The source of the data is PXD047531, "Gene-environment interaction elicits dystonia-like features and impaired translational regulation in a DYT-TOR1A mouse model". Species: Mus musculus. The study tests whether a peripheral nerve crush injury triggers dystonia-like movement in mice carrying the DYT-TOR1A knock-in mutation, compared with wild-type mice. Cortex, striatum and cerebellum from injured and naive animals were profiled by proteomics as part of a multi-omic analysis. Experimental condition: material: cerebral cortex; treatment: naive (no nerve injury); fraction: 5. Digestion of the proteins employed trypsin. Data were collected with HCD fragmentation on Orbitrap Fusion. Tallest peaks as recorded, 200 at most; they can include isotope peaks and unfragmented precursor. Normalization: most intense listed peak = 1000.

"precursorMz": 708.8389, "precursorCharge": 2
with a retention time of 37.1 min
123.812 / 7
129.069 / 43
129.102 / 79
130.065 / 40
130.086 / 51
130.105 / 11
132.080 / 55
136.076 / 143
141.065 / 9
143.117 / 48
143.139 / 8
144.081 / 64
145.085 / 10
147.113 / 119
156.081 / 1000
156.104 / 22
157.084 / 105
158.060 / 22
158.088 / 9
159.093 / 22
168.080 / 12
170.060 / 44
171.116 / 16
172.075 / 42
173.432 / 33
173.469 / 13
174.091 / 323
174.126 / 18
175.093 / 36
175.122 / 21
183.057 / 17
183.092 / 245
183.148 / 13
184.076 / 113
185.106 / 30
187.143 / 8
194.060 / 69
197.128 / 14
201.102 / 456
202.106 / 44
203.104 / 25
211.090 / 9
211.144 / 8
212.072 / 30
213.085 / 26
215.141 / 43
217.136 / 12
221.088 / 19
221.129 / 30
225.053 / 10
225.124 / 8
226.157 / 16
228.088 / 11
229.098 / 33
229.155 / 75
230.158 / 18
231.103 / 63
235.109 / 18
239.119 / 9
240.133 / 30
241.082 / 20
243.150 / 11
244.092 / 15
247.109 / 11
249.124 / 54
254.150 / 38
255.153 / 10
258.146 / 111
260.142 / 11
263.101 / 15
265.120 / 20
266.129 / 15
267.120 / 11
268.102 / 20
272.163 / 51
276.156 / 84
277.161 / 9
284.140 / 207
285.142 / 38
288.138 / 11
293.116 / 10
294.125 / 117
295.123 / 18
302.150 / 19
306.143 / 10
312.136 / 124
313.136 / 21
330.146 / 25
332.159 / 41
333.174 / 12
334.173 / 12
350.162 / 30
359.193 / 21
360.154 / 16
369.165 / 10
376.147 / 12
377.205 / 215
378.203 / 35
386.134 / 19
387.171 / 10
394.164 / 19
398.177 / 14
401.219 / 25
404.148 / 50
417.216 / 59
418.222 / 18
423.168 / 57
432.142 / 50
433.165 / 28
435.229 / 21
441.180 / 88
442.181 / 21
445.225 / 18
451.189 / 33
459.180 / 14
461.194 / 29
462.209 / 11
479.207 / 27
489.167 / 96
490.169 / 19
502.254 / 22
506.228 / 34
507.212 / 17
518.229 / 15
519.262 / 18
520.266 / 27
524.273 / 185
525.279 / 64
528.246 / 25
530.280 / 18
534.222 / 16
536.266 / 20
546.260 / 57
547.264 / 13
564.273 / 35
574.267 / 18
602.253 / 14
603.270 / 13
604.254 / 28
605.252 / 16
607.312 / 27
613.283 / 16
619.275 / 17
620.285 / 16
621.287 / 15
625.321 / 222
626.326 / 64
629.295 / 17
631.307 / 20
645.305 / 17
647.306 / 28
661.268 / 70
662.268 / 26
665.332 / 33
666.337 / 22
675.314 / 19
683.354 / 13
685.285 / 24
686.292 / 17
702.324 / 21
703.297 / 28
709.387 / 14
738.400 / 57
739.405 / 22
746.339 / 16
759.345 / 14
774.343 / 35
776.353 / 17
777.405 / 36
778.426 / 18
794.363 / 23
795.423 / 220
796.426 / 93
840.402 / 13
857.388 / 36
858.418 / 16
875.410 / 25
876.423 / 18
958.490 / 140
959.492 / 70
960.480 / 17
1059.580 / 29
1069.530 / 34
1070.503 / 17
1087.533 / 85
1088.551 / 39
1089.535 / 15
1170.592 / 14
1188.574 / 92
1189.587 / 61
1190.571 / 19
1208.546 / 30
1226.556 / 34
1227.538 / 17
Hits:
1. (+42.01)-WTEYGLTFTEK, 0.90
Chemical formula: C67H93N13O21
Bond coverage: 10 of 10
Protein's organism: Mus musculus
Labelled peaks: y1-H2O (129.10) | y1-NH3 (130.09) | y1-H2O M+1 (130.11) | imm(Y) (136.08) | y1 (147.11) | imm(W) (159.09) | a1 (201.10) | a1 M+1 (202.11) | b1 (229.10) | internal GLT-H2O (254.15) | internal GLT-H2O M+1 (255.15) | y2-H2O (258.15) | internal GLT (272.16) | y2 (276.16) | y2 M+1 (277.16) | a2 (302.15) | b2-H2O (312.14) | b2-H2O M+1 (313.14) | b2 (330.15) | y3-H2O (359.19) | y3 (377.21) | internal TEY (394.16) | b3-H2O (441.18) | b3-H2O M+1 (442.18) | y4 (524.27) | y4 M+1 (525.28) | y5-H2O (607.31) | y5 (625.32) | y5 M+1 (626.33) | b5-H2O (661.27) | b5-H2O M+1 (662.27) | y6 (738.40) | y6 M+1 (739.41) | b6-H2O (774.34) | y7-H2O (777.41) | y7 (795.42) | y7 M+1 (796.43) | y8 (958.49) | y8 M+1 (959.49) | y9-H2O (1069.53) | y9-NH3 (1070.50) | y9 (1087.53) | y10 (1188.57) | y10 M+1 (1189.59)